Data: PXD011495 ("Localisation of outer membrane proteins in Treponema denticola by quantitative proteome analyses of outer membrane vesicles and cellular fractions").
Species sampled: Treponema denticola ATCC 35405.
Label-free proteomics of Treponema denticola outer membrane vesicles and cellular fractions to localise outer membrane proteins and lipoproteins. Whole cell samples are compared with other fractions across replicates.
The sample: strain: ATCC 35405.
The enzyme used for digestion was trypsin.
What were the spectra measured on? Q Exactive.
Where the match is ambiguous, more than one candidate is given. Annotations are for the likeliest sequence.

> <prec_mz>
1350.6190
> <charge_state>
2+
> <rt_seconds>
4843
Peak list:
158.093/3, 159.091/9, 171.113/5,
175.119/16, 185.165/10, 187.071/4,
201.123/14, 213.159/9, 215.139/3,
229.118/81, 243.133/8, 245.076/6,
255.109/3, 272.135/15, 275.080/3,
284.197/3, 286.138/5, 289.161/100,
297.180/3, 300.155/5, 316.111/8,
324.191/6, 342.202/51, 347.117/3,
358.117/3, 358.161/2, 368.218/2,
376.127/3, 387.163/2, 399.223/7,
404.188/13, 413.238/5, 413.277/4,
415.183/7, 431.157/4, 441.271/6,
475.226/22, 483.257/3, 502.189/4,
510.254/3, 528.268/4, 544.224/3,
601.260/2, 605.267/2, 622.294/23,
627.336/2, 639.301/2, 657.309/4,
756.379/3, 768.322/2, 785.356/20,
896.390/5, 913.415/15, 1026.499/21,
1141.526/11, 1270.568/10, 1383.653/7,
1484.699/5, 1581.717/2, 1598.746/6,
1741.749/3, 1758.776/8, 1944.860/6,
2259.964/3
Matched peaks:
- y1, 175.119
- y2, 289.161
- y3, 404.188
- y4, 475.226
- y5, 622.294
- y6, 785.356
- y7, 913.415
- y8, 1026.499
- y9, 1141.526
- y10, 1270.568
- y11, 1383.653
- y12, 1484.699
- y13, 1598.746
- y14, 1758.776
- y15, 1944.860
- y18, 2259.964
- b2, 229.118
- b3, 342.202
- b4, 441.271
- b6, 627.336
- b7, 756.379
- y1-NH3, 158.093
- y2-NH3, 272.135
- y3-NH3, 387.163
- y5-NH3, 605.267
- y7-NH3, 896.390
- y13-NH3, 1581.717
- y14-NH3, 1741.749
- b3-H2O, 324.191
- a2, 201.123
- a4, 413.277
- internal VA, 171.113
- internal LV-CO, 185.165
- internal AD, 187.071
- internal LV, 213.159
- internal TL, 215.139
- internal EL, 243.133
- internal DE, 245.076
- internal C[Carbamidomethyl]N, 275.080
- internal LVA, 284.197
- internal VAD, 286.138
- internal ADE, 316.111
- internal WC[Carbamidomethyl], 347.117
- internal C[Carbamidomethyl]NT-H2O, 358.117
- internal LED, 358.161
- internal C[Carbamidomethyl]NT, 376.127
- internal LVAD, 399.223
- internal ELVA, 413.238
- internal VADE, 415.183
- internal DEW, 431.157
- internal ADEW, 502.189
- imm. W, 159.091
Likeliest peptide: VELVADEWC[Carbamidomethyl]NTLEDIQYFADNR
Assignment confidence: 0.99
Competing matches: none found
Formula: C118H174N30O41S
Calculated monoisotopic mass: 2699.2173 Da
Protein match: methylaspartate ammonia-lyase (TDE_2235, Q73KI3)
Residues: 302-323
Taxon: Treponema denticola
Observed mass: 2699.223 Da